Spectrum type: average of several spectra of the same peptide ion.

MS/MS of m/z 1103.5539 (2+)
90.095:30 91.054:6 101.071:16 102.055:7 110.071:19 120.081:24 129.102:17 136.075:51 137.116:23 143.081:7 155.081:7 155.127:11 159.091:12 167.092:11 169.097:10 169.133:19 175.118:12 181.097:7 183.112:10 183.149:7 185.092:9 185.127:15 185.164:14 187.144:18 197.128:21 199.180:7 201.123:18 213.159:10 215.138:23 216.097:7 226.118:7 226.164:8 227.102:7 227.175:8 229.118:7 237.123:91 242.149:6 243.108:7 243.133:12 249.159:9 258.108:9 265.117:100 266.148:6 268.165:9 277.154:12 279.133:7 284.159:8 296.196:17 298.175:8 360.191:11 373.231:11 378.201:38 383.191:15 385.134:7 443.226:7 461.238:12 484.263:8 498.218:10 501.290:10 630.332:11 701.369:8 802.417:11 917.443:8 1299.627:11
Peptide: TYLVTLESPVADDTAEQFAK[+8.0142] (prob. 99%)
Chemical formula: C92[13C]6H152N20[15N]2O35
Calculated monoisotopic mass: 2205.0932 Da
From protein: Ribosomal small subunit pseudouridine synthase A (rsuA, P0AA43)
Species: Escherichia coli
Residues the ladder does not order: T1-Y2, V4-S8, P9-D12
Ions assigned:
90.095 30 none
91.054 6 none
101.071 16 immonium Q
102.055 7 immonium E
110.071 19 none
120.081 24 immonium F
129.102 17 none
136.075 51 immonium Y
137.116 23 y(1)-H2O
143.081 7 none
155.081 7 none
155.127 11 y(1)
159.091 12 none
167.092 11 none
169.097 10 none
169.133 19 int. PV-CO
175.118 12 none
181.097 7 none
183.112 10 int. VT-H2O
183.149 7 none
185.092 9 int. SP
185.127 15 none
185.164 14 int. LV-CO
187.144 18 int. TL-CO
197.128 21 int. PV
199.180 7 none
201.123 18 int. VT
213.159 10 int. LV
215.138 23 int. TL
216.097 7 none
226.118 7 none
226.164 8 y(2)
227.102 7 none
227.175 8 none
229.118 7 none
237.123 91 a(2)
242.149 6 none
243.108 7 none
243.133 12 int. LE
249.159 9 int. YL-CO
258.108 9 int. EQ
265.117 100 b(2)
266.148 6 int. SPV-H2O
268.165 9 int. PVA
277.154 12 int. YL
279.133 7 none
284.159 8 int. SPV
296.196 17 none
298.175 8 none
360.191 11 b(3)-H2O
373.231 11 y(3)
378.201 38 b(3)
383.191 15 int. PVAD
385.134 7 none
443.226 7 none
461.238 12 none
484.263 8 y(4)-NH3
498.218 10 int. PVADD
501.290 10 y(4)
630.332 11 y(5)
701.369 8 y(6)
802.417 11 y(7)
917.443 8 y(8)
1299.627 11 y(12)

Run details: The sample derives from Escherichia coli. For these spectra the fragmentation method was HCD.